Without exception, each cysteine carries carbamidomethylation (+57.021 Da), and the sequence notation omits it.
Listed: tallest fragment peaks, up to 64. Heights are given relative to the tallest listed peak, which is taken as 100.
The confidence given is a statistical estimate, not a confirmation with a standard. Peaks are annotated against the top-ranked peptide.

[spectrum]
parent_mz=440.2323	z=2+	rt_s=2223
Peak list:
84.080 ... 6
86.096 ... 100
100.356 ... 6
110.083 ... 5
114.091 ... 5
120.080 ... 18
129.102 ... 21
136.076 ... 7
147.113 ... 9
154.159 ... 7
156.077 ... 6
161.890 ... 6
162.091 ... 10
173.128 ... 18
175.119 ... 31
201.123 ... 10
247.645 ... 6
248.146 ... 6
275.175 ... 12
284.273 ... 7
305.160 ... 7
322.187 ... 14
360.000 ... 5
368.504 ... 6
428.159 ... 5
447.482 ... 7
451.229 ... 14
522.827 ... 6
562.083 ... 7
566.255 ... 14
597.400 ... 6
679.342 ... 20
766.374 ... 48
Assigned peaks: y1+ +R = 175.119, y2+ +F = 322.187, y3+ +E = 451.229, y4+ +D = 566.255, y5+ +L = 679.342, y6+ +S = 766.374, b2+ +IS = 201.123, y2-NH3+ = 305.160, a2+ = 173.128, immonium L/I = 86.096, immonium F = 120.080
Candidates, best first:
  ISLDEFR	0.99
Mods: none
Elemental formula: C39H62N10O13
Calculated mass: 878.4498 Da
Matched intensity: 64%
Bonds covered: 6 of 6
Species: Prevotella intermedia

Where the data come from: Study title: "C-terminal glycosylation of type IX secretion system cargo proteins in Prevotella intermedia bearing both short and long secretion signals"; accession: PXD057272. Sample species: Prevotella intermedia ATCC 25611 = DSM 20706. Sample details: strain: ATCC 25611; medium: brain-heart infusion and tryptic soy broth with hemin, vitamin K and cysteine; time: 24 h growth. Enzyme used for proteolysis: trypsin. Analysis was carried out on Orbitrap Fusion Lumos.